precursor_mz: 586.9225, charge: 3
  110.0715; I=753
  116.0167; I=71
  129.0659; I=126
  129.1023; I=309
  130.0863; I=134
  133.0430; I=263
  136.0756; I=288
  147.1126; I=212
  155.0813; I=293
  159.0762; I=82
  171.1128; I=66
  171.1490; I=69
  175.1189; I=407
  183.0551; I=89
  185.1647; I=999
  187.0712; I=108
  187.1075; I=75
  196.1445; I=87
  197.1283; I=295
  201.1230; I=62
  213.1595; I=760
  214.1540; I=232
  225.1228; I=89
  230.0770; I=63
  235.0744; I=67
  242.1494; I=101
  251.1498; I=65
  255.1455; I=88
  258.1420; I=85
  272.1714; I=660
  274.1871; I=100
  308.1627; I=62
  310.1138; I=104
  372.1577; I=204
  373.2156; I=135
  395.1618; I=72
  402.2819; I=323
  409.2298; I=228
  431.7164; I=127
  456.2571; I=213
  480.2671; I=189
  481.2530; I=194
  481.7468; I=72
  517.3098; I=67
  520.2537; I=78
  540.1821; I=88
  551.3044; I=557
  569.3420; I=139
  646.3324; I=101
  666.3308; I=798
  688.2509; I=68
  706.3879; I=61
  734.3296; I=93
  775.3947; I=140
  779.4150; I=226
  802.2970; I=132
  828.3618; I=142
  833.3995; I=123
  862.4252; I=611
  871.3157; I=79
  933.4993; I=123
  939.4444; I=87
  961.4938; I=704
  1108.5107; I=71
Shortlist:
1. QIM(+15.99)SDDNC(+57.02)LDAAHPR | high
Theoretical neutral mass: 1757.7461 Da
Matched intensity: 37%
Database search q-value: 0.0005
Observed mass: 1757.746 Da
Residues the ladder does not order: Q1-I2, M3-N7
Fragment annotation:
m/z 110.0715: immonium H
m/z 133.0430: immonium C(cam)
m/z 175.1189: y1
m/z 214.1540: a2
m/z 225.1228: b2-NH3
m/z 242.1494: b2
m/z 255.1455: y2-NH3
m/z 272.1714: y2
m/z 372.1577: b3-NH3
m/z 409.2298: y3
m/z 480.2671: y4
m/z 551.3044: y5
m/z 666.3308: y6
m/z 779.4150: y7
m/z 802.2970: b7-H2O
m/z 939.4444: y8

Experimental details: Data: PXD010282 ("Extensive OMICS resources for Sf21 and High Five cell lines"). The study covers Spodoptera frugiperda and Trichoplusia ni. The protease used was trypsin. These are deconvoluted peaks, so an ion of higher charge, the precursor included, can appear at its 1+ m/z.